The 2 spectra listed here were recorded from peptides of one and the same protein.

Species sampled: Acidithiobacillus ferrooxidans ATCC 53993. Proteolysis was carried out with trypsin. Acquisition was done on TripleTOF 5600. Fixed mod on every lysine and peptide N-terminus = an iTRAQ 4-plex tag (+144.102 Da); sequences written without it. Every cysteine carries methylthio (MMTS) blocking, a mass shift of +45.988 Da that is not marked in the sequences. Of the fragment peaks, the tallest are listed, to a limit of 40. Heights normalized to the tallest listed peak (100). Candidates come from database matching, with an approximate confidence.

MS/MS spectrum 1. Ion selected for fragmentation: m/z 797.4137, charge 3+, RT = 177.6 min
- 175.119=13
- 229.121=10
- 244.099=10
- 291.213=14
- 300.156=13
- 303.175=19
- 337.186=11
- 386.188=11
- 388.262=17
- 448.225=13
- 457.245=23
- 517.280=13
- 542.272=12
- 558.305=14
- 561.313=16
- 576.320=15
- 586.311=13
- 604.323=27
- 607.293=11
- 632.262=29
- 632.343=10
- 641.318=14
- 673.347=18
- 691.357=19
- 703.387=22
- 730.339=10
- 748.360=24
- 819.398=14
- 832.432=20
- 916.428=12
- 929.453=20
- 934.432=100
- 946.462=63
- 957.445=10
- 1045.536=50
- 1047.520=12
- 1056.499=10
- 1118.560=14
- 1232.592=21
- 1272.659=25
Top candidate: GTPGFSGADLANLVNEAALMAAR (prob. 99%)
Annotation: 175.119 = y1, 303.175 = b2, 448.225 = y4, 457.245 = b4, 561.313 = y5, 576.320 = a5, 586.311 = b5-H2O, 604.323 = b5, 632.343 = y6, 673.347 = b6-H2O, 691.357 = b6, 703.387 = y7, 748.360 = b7, 819.398 = b8, 832.432 = y8, 916.428 = b9-H2O, 929.453 = y9-NH3, 934.432 = b9, 946.462 = y9, 1045.536 = y10, 1047.520 = b10, 1118.560 = b11, 1232.592 = b12, 1272.659 = y12

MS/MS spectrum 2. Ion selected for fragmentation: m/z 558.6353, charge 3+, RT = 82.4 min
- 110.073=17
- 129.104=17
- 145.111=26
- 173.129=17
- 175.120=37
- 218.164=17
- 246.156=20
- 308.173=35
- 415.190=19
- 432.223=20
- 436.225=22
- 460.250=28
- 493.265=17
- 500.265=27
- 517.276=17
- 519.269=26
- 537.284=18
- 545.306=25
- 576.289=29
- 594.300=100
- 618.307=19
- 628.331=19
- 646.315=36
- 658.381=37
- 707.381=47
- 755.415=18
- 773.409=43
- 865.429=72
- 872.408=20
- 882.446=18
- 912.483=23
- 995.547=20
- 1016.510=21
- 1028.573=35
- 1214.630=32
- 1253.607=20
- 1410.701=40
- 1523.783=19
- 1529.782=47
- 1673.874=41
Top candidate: TVDGEVRDIIQER (prob. 99%)
Annotation: 175.120 = y1, 218.164 = a1, 246.156 = b1, 415.190 = y3-NH3, 432.223 = y3, 460.250 = b3, 517.276 = b4, 545.306 = y4, 646.315 = b5, 658.381 = y5, 755.415 = y6-H2O, 773.409 = y6, 912.483 = y7-NH3, 1016.510 = b8, 1028.573 = y8, 1214.630 = y10

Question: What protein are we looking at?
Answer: ATP-dependent zinc metalloprotease FtsH (ftsH, A0A2W1K2A9).

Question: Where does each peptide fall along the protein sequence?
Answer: GTPGFSGADLANLVNEAALMAAR (358-380), TVDGEVRDIIQER (547-559).

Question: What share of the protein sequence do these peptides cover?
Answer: 36 out of 641 residues (6%).